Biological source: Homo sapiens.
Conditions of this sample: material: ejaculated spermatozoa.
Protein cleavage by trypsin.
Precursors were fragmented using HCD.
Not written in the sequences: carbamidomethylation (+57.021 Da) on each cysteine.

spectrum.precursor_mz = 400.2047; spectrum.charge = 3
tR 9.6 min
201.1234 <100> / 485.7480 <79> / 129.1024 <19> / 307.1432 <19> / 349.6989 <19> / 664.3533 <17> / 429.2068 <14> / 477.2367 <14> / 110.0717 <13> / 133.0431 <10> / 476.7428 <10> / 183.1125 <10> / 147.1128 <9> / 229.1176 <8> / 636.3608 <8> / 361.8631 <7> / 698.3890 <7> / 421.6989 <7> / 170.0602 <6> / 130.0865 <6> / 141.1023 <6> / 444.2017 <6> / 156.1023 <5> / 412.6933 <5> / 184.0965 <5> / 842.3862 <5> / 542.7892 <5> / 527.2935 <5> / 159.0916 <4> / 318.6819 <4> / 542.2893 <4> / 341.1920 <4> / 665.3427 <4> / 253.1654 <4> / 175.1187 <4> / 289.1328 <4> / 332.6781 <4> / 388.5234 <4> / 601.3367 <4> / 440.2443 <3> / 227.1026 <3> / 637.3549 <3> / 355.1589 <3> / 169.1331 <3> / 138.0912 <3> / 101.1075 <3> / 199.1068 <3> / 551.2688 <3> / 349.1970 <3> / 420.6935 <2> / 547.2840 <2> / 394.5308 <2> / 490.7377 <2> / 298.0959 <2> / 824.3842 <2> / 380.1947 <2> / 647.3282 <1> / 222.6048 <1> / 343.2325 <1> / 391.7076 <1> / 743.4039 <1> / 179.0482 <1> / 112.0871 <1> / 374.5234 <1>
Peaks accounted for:
  147.11 y1
  307.14 y2
  444.20 y3
  222.60 y3^2
  429.21 y6^2
  485.75 y7^2
  542.29 y8^2
  361.86 y8^3
  229.12 b2
  129.10 y1-18
  130.09 y1-17
  289.13 y2-18
  420.69 y6-17^2
  476.74 y7-18^2
  477.24 y7-17^2
  201.12 a2
  394.53 prec-17^3
  298.10 internal-HC
  527.29 internal-LREQ
  551.27 internal-REQH
  101.11 immonium K
  110.07 immonium H
  112.09 immonium R-17
  133.04 immonium C(cam)
  542.79 y8^2 iso1
Leading candidate: DLLREQHCK
Probability: 0.99
Modified residues: only the fixed ones | Formula: C49H83N17O16S | Calculated mass: 1197.5924 Da | Explained intensity: 66% | From protein: Outer dense fiber protein 2 (ODF2, Q5BJF6) | Residues: 272-280 | Order not fixed by the main ion series: R4-Q6